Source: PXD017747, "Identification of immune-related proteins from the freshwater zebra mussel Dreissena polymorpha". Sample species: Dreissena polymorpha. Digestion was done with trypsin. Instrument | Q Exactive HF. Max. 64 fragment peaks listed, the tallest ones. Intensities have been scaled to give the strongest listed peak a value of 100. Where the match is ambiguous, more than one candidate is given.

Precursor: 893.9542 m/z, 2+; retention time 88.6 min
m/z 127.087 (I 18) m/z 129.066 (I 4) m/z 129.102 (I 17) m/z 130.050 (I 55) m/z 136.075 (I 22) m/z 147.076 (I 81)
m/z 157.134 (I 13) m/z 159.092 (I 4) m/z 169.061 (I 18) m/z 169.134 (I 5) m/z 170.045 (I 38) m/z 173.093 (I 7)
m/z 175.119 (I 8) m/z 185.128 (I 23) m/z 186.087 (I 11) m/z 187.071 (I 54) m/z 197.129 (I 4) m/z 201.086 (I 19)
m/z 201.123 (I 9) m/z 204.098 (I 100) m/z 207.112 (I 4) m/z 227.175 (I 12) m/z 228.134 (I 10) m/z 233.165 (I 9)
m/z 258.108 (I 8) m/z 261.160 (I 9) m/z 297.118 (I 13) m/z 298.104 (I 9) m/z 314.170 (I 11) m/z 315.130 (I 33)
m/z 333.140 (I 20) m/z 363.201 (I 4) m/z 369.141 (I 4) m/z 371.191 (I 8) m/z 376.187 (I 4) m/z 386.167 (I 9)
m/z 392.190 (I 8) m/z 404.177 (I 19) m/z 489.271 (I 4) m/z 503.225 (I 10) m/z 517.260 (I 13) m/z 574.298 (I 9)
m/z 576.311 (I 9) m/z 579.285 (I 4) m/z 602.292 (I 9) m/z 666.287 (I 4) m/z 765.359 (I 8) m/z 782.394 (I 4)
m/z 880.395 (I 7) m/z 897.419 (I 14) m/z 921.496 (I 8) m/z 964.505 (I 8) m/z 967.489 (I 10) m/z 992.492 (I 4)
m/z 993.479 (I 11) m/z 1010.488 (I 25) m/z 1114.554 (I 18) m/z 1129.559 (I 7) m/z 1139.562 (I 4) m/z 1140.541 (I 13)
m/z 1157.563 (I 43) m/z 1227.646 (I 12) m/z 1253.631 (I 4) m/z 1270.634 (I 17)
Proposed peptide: VGAYGK[Carbamyl]YDLFILAEGQ (high, 90%)
Modifications: carbamylation on K6 | Chemical formula: C83H123N19O25 | Calculated monoisotopic mass: 1785.8938 Da | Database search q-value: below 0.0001 | Taxon: Dreissena polymorpha | Neutral mass: 1785.894 Da | Order taken from the database: V1-A3, Y4-L9
Ion assignments:
| m/z | ion |
|---|---|
| 129.066 | y1-H2O+ |
| 129.102 | a2+ |
| 130.050 | y1-NH3+ |
| 136.075 | imm(Y) |
| 147.076 | y1+ |
| 157.134 | int LA-CO |
| 173.093 | int AE-CO |
| 185.128 | int LA |
| 186.087 | y2-H2O+ |
| 187.071 | y2-NH3+ |
| 201.086 | int AE |
| 204.098 | y2+ |
| 227.175 | int IL |
| 228.134 | b3+ |
| 233.165 | int LF-CO |
| 258.108 | int AEG |
| 261.160 | int LF |
| 314.170 | int LAE |
| 315.130 | y3-H2O+ |
| 333.140 | y3+ |
| 371.191 | int LAEG |
| 376.187 | int DLF |
| 386.167 | y4-H2O+ |
| 392.190 | int YGK[Carbamyl] |
| 404.177 | y4+ |
| 489.271 | int DLFI |
| 517.260 | y5+ |
| 579.285 | b10++ |
| 602.292 | b6-NH3+ |
| 765.359 | b7-NH3+ |
| 1010.488 | b9+ |
| 1129.559 | a10+ |
| 1140.541 | b10-NH3+ |
| 1157.563 | b10+ |
| 1270.634 | b11+ |